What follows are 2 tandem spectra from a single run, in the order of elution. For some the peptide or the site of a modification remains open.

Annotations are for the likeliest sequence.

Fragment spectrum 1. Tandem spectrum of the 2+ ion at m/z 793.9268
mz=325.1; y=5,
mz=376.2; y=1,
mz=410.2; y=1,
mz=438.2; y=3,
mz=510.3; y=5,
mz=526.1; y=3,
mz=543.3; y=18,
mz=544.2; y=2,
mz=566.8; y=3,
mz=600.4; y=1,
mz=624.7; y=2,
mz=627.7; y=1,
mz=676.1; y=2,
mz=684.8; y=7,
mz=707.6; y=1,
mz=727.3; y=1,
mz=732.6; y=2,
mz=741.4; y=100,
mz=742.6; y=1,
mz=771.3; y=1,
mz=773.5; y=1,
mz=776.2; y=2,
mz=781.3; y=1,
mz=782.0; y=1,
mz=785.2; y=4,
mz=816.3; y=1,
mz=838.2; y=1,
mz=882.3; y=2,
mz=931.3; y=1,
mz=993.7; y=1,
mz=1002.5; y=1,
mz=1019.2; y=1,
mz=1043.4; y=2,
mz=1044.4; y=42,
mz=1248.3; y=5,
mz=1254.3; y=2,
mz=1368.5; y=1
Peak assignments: [(543.3, "y5"), (1044.4, "b8"), (1254.3, "b10 +PL"), (526.1, "y5-NH3"), (882.3, "y8-H2O"), (544.2, "y5 isotope")]
First choice: [+229.1629]-GVVDSEDLPLNIS
Estimated probability: 0.75
Other candidates: [+229.1629]-GVVDSEDIPLNLS - 0.20

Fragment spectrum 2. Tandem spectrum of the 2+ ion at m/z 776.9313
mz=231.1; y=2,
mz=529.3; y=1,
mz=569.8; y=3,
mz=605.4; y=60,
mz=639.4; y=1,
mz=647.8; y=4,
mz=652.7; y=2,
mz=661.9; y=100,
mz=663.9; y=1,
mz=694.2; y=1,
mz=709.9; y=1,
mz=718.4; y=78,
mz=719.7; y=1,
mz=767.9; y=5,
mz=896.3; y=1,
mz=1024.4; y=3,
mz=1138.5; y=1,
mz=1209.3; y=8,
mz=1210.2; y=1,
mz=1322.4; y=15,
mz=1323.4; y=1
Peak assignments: [(231.1, "y2 +LV"), (896.3, "b6"), (1138.5, "b8 +QN"), (569.8, "b8++"), (1209.3, "b9 +A"), (1322.4, "b10 +I"), (767.9, "precursor-H2O++"), (1210.2, "b9 isotope"), (1323.4, "b10 isotope")]
First choice: [+229.1629]-LGEYGFQNAILV
Estimated probability: 0.45
Other candidates: [+229.1629]-LGEYGFQNALIV - 0.45

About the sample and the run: The sample under study is from Mus musculus. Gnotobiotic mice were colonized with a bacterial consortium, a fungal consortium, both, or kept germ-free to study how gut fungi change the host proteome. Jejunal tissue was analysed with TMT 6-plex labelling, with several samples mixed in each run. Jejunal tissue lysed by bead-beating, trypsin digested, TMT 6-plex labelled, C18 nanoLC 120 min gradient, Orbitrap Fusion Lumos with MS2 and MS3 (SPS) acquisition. The sample: material: jejunal tissue. Proteins were digested with trypsin. Instrument: Orbitrap Fusion Lumos (fragmentation by CID). Fragment m/z values are accurate only to about 0.5.